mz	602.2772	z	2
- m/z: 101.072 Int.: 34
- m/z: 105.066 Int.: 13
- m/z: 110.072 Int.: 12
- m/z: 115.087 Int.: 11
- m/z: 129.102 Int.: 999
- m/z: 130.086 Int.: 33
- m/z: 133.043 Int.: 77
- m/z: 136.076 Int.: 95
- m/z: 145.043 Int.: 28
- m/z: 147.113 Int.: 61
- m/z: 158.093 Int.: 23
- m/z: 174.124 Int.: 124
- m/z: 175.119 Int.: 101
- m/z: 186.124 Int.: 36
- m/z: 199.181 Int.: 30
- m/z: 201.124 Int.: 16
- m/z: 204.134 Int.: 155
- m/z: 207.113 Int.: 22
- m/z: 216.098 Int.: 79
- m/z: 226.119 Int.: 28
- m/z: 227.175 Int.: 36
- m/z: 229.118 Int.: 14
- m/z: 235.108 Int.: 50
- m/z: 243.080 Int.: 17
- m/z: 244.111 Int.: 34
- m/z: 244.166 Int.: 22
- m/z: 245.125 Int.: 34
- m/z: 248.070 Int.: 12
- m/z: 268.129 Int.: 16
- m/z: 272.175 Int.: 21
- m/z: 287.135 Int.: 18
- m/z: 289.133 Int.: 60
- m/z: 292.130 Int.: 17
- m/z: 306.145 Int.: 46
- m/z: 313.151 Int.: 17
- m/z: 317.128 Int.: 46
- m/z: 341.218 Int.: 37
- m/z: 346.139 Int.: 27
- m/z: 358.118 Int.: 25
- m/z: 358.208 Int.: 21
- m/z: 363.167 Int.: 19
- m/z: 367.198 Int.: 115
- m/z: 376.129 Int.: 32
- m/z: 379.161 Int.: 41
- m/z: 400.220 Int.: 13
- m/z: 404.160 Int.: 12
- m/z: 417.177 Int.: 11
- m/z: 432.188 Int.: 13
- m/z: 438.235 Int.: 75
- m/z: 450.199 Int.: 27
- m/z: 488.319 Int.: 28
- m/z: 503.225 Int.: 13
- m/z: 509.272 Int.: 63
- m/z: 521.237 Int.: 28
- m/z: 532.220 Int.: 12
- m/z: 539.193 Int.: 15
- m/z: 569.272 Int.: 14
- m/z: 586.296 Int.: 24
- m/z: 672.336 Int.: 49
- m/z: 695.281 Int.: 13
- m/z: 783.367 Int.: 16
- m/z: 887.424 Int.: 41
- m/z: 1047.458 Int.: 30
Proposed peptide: [Carbamidomethyl]-VC[Carbamidomethyl]SQYAAYGK (90%)
Modified residues: carbamidomethylation on the N-terminus and carbamidomethylation on C2
Mass error: +0.7 ppm
Share of listed intensity explained: 74%
Species: Rattus norvegicus
Precursor neutral mass: 1202.540 Da
Annotation: 101.072: imm(Q); 129.102: a1; 130.086: y1-17; 133.043: imm(C(cam)); 136.076: imm(Y); 147.113: y1; 186.124: y2-18; 204.134: y2; 207.113: internal-YA-28; 216.098: internal-SQ; 235.108: internal-YA; 248.070: internal-C[Carbamidomethyl]S; 289.133: a2; 292.130: internal-QY; 306.145: internal-YAA; 317.128: b2; 358.118: internal-C[Carbamidomethyl]SQ-18; 363.167: internal-QYA; 367.198: y3; 376.129: internal-C[Carbamidomethyl]SQ; 379.161: internal-SQY; 404.160: b3; 438.235: y4; 450.199: internal-SQYA; 509.272: y5; 532.220: b4; 539.193: internal-C[Carbamidomethyl]SQY; 672.336: y6; 695.281: b5; 783.367: y7-17; 887.424: y8; 1047.458: y9

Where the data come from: Source organism: Rattus norvegicus. Recorded for this sample: method: nanoLC-MS/MS, data-dependent acquisition, label-free. The protein sample was treated with trypsin for digestion.